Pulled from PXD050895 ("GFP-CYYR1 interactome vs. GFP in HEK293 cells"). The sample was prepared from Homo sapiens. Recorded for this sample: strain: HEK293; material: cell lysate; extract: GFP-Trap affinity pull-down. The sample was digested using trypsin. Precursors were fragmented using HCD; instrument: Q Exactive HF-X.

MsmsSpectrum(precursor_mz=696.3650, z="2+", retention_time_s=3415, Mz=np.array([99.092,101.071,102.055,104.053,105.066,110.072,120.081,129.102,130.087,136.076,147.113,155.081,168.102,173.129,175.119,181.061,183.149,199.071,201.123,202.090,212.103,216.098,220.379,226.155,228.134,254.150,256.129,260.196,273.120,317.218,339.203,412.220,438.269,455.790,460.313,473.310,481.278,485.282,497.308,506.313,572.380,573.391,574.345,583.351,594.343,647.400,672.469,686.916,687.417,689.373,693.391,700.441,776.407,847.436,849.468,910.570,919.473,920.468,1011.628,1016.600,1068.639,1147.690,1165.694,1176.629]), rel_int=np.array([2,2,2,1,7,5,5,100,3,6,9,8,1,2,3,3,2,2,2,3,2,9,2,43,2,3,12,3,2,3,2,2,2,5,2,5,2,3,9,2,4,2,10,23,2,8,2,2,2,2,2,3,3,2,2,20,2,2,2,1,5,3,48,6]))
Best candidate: SQGCSEQVLTVLK (confidence 90%)
Theoretical neutral mass: 1390.7126 Da
Mass error: +2.0 ppm
Neutral mass: 1390.715 Da
Residues whose order the peaks leave open: S1-Q2, S5-Q7, T10-V11
Peaks accounted for: 147.11 is y1, 260.20 is y2, 460.31 is y4, 573.39 is y5, 672.47 is y6, 1016.60 is y9, 1176.63 is y11, 216.10 is b2, 273.12 is b3, 129.10 is y1-H2O, 130.09 is y1-NH3, 199.07 is b2-NH3, 101.07 is imm(Q), 102.06 is imm(E)